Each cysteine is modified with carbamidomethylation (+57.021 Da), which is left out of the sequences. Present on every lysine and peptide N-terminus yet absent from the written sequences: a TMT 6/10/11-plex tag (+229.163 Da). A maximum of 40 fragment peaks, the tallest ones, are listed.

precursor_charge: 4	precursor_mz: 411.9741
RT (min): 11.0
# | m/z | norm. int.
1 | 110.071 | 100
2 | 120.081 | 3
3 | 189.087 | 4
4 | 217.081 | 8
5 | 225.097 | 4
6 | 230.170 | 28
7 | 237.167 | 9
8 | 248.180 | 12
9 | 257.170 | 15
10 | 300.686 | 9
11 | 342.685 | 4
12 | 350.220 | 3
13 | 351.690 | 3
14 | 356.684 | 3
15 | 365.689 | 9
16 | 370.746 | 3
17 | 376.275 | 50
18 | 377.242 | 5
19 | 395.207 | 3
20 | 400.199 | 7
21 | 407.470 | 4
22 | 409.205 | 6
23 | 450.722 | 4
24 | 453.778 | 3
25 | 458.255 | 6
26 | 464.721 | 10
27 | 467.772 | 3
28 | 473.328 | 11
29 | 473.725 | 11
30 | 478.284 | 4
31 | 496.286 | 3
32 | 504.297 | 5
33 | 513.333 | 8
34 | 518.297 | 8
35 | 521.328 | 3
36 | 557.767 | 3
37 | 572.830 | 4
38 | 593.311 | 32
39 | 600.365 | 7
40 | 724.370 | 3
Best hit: FTDHSEVSHK (99%)
Modified residues: only the fixed ones | Formula: C67[13C]8H115N17[15N]2O22 | Bond coverage: 9 of 9 | Neutral mass: 1643.867 Da
Peaks accounted for:
110.071  Imm-H
120.081  Imm-F
189.087  internal TD-28
217.081  internal TD
225.097  internal HS
230.170  whole tag
257.170  y2^2+
300.686  y3^2+
350.220  y4^2+
356.684  b4-18^2+
365.689  b4^2+
376.275  y1
377.242  b1
400.199  b5-18^2+
407.470  precursor-18^4+
409.205  b5^2+
458.255  y6^2+
464.721  b6-18^2+
473.725  b6^2+
478.284  b2
513.333  y2
557.767  b8-18^2+
593.311  b3
600.365  y3

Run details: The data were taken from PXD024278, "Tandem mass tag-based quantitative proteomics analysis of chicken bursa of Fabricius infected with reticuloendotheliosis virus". The sample comes from Gallus gallus. Recorded for this sample: strain: specific-pathogen-free chicken; material: bursa of Fabricius; fraction: 8. Proteins were digested with trypsin. The mass spectrometer used was Q Exactive Plus, with HCD as the fragmentation method.